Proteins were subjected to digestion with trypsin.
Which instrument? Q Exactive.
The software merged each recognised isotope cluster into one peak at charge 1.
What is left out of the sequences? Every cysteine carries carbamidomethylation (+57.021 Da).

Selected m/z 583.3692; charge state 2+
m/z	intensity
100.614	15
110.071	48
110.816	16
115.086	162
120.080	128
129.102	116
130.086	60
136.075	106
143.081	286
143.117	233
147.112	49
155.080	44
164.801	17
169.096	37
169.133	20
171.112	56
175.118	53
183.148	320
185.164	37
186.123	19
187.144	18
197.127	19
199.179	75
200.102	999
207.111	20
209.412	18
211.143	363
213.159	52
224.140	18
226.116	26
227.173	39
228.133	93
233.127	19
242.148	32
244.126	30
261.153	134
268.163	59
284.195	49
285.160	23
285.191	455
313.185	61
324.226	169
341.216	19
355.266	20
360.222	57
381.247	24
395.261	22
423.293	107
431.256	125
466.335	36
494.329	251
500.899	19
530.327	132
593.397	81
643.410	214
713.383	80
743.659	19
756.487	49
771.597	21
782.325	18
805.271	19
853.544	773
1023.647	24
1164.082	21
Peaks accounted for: 147.11 = y1; 261.15 = y2; 360.22 = y3; 431.26 = y4; 530.33 = y5; 643.41 = y6; 756.49 = y7; 853.54 = y8; 1023.65 = y10; 143.08 = b2; 200.10 = b3; 313.19 = b4; 129.10 = y1-H2O; 130.09 = y1-NH3; 244.13 = y2-NH3; 115.09 = a2; 285.19 = a4; 143.12 = int. GL-CO; 171.11 = int. GL; 183.15 = int. LP-CO; 185.16 = int. IV-CO; 199.18 = int. II-CO; 211.14 = int. LP; 213.16 = int. IV; 227.17 = int. II; 242.15 = int. AGL; 268.16 = int. GLP; 284.20 = int. IVA; 324.23 = int. LPI; 381.25 = int. GLPI; 423.29 = int. PIIV; 494.33 = int. PIIVA; 593.40 = int. PIIVAV
Candidates:
  AAGLPIIVAVNK [0.99]
Calculated mass: 1164.7230 Da
Error: +0.7 ppm
Matched intensity: 84%
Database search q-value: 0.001